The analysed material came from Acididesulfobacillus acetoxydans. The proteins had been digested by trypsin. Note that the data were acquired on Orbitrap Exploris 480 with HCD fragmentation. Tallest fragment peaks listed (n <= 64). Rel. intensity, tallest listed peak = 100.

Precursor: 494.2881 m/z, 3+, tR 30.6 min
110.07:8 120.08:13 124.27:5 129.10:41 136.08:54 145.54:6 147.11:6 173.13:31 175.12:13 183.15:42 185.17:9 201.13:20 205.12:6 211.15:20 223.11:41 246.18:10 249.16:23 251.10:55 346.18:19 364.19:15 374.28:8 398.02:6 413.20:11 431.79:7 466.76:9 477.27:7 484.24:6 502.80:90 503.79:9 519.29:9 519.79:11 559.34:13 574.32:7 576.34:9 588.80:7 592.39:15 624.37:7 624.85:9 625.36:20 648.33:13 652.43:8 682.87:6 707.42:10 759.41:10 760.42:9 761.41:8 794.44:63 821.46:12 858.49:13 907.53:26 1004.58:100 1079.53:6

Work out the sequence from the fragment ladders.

For the precursor at m/z 494.2881 in charge state 3+, the neutral mass is 1479.842 Da.

From the C-terminus, the y series, with water plus one proton (19.018) as its origin:
y1 147.11: +128.09 = K
y2 246.18: +99.07 = V
y3 374.28: +128.10 = K
y5 592.39: +218.11 = a mass that would fit A + F
y6 707.42: +115.03 = D
y7 794.44: +87.02 = S
y8 907.53: +113.09 = L/I
y9 1004.58: +97.05 = P
Last y ion to MH+: 476.27 = an unresolved gap

b ladder, read from the N-terminal end, beginning with a proton (1.007):
b2 201.13: +200.12 = a mass that would fit L/I + S, or T + V
b3 364.19: +163.06 = Y
b4 477.27: +113.08 = L/I
b5 574.32: +97.05 = P

These singly charged ions give only part of the sequence: <gap 200.12>YLPLSD<gap 218.11>KVK. Leu and Ile weigh the same, so both are written L.

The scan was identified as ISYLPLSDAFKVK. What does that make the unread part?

200.12 Da is IS, whose residues add up to 200.116.
218.11 Da is AF, whose residues add up to 218.106.
The whole peptide comes to 1479.834 Da, against 1479.842 measured.

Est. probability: 0.99
Annotation: [(147.11, "y1"), (246.18, "y2"), (374.28, "y3"), (592.39, "y5"), (707.42, "y6"), (794.44, "y7"), (907.53, "y8"), (1004.58, "y9"), (502.80, "y9^2+"), (559.34, "y10^2+"), (201.13, "b2"), (364.19, "b3"), (477.27, "b4"), (574.32, "b5"), (129.10, "y1-H2O"), (346.18, "b3-H2O"), (173.13, "a2"), (183.15, "int LP-CO"), (211.15, "int LP"), (223.11, "int SY-CO"), (251.10, "int SY"), (413.20, "int PLSD"), (120.08, "imm. F"), (136.08, "imm. Y")]